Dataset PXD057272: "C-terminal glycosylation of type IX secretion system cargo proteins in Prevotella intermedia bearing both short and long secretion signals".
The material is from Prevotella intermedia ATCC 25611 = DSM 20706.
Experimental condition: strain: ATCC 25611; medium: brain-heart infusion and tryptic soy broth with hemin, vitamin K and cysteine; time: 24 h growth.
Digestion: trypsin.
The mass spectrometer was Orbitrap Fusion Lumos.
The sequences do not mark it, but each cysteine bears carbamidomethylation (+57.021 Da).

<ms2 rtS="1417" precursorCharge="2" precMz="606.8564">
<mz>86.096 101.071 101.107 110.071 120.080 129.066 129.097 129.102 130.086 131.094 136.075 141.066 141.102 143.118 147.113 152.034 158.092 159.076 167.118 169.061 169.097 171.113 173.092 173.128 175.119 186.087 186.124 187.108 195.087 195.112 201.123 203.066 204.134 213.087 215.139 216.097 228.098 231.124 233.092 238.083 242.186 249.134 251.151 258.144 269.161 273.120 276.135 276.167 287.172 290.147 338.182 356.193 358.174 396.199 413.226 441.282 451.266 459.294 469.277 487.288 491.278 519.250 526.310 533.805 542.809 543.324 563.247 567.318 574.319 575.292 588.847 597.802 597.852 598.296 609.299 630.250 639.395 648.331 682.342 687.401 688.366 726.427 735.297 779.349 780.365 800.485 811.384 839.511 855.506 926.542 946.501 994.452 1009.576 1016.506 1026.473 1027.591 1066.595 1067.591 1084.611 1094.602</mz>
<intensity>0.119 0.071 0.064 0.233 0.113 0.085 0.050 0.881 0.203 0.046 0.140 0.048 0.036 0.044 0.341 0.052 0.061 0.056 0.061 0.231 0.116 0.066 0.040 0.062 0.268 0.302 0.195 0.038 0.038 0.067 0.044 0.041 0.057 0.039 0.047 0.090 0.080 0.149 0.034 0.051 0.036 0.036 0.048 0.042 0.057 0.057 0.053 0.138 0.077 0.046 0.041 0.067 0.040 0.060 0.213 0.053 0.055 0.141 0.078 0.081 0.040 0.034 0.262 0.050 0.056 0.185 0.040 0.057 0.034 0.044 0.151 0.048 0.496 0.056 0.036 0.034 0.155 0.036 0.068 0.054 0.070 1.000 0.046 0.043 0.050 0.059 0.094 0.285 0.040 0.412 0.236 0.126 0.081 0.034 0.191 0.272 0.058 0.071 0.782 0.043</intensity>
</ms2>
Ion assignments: 175.119 is y1 +R, 276.167 is y2 +T, 413.226 is y3 +H, 526.310 is y4 +I, 639.395 is y5 +I, 726.427 is y6 +S, 839.511 is y7 +I, 926.542 is y8 +S, 1027.591 is y9 +T, 1084.611 is y10 +G, 542.809 is y10++, 186.124 is b2 +KG, 287.172 is b3 +T, 487.288 is b5 +SI, 574.319 is b6 +S, 687.401 is b7 +I, 800.485 is b8 +I, 469.277 is b9++ +H, 158.092 is y1-NH3, 396.199 is y3-NH3, 1009.576 is y9-H2O, 1066.595 is y10-H2O, 1067.591 is y10-NH3, 533.805 is y10-H2O++, 169.097 is b2-NH3, 269.161 is b3-H2O, 356.193 is b4-H2O, 101.107 is a1, 459.294 is a5, 597.852 is p-H2O++, 141.066 is int GT-H2O, 159.076 is int GT, 173.128 is int SI-CO, 201.123 is int SI, 251.151 is int IH, 451.266 is int SIIH, 86.096 is imm(L/I), 110.071 is imm(H)
Peptide: KGTSISIIHTR - 0.99
Precursor error: -0.3 ppm
Cleavages seen: 10 of 10
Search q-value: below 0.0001
Residues the ladder does not order: none